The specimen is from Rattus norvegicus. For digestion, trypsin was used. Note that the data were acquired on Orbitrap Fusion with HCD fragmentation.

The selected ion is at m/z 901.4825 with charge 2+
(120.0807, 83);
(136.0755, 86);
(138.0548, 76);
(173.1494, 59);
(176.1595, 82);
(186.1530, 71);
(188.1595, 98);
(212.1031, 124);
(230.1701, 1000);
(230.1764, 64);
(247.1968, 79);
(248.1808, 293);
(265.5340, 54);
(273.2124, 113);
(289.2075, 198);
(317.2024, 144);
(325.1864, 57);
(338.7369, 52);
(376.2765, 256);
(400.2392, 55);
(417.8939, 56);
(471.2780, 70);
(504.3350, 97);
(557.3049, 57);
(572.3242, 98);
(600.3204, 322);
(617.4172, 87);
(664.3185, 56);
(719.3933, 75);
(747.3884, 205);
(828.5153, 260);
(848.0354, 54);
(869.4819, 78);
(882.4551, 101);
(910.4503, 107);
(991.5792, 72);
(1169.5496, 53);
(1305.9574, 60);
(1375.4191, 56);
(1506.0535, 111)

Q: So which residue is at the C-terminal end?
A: K = lysine.

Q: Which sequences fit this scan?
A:
1. (tmt)-SM(ox)AEFYPNLQK(tmt) - 99%

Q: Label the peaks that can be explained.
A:
imm. F 120.0807
imm. Y 136.0755
intact tag 230.1701
a(1) 289.2075
b(1) 317.2024
internal PNL 325.1864
y(1) 376.2765
b(2)-64 400.2392
b(3)-64 471.2780
y(2) 504.3350
b(4)-64 600.3204
y(3) 617.4172
b(4) 664.3185
b(5)-64 747.3884
y(5) 828.5153
precursor-64^2 869.4819
b(6)-64 910.4503
y(6) 991.5792

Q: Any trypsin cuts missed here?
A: The peptide contains none.

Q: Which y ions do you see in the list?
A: y1, y2, y3, y5 and y6.

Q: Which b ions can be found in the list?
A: b1 and b4.

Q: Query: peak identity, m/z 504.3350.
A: It is y(2) at m/z 504.3350: the last 2 residues (QK), charge 1+.